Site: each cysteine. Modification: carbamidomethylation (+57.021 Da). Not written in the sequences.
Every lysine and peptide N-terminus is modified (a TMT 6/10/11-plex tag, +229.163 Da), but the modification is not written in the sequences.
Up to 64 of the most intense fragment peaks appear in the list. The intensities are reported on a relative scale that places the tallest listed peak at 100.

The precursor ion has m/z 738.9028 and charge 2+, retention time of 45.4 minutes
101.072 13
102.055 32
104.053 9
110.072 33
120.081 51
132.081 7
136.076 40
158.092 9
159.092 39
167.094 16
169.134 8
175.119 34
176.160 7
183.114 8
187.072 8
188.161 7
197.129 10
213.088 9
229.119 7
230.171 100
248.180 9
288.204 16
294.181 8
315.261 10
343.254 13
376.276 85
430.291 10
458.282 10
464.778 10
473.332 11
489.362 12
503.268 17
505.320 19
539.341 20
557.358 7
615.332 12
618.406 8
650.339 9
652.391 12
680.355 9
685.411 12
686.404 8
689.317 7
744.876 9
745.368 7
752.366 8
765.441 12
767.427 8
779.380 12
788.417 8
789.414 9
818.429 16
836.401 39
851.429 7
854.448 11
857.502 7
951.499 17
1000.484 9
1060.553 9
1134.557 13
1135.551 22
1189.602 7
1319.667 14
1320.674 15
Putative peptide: ISMQELEELR
Assignment confidence: fairly confident, 90%
Monoisotopic mass: 1475.7857 Da; Precursor error: +3.6 ppm; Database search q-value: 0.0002; Source protein: Gamma-tubulin complex component 2 (TUBGCP2, Q9BSJ2); Position in protein: 129-138; Organism: Homo sapiens; Observed mass: 1475.791 Da
Peak annotations:
immonium Q 101.07
immonium E 102.06
immonium M 104.05
y1-17 158.09
y1 175.12
tag ion 230.17
y2 288.20
a1 315.26
b1 343.25
b2 430.29
y6 788.42
b5 818.43
b7 1060.55
y9 1134.56
b8 1189.60

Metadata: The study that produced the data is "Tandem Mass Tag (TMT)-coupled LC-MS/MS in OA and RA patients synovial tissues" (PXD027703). Derived from Homo sapiens. The proteins underwent trypsin digestion. Instrument: Q Exactive, HCD.